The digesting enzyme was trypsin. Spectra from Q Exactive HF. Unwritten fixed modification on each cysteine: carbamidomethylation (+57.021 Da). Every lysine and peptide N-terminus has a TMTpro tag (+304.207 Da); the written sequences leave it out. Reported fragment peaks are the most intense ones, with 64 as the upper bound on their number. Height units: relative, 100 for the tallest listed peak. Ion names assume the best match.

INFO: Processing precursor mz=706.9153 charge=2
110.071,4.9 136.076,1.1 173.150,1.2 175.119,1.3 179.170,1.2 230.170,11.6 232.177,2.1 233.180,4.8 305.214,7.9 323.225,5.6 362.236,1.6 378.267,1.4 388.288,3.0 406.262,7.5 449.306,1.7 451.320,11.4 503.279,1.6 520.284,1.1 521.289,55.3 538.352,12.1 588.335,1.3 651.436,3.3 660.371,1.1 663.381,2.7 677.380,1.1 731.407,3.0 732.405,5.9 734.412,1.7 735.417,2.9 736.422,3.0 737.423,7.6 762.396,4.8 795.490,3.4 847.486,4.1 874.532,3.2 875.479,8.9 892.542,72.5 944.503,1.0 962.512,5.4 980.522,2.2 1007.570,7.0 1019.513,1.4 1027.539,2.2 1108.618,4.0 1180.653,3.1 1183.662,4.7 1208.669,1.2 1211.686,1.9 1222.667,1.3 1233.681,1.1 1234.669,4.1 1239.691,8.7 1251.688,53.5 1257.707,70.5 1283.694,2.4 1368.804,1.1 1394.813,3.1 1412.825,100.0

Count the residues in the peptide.
8 residues long.

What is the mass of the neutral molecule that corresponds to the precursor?
Using (m/z − 1.00728) × 2, the mass is 1411.816 Da.

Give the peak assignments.
tag ion: 305.214
a1: 378.267
b1: 406.262
y1: 451.320
b2-H2O: 503.279
b2: 521.289
y2: 538.352
y3: 651.436
b5: 762.396
y5: 795.490
a6: 847.486
y6-H2O: 874.532
b6: 875.479
y6: 892.542
b7-H2O: 944.503
b7: 962.512
y7: 1007.570
precursor: 1412.825

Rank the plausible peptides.
TDPSGLSK
Posterior probability: 0.99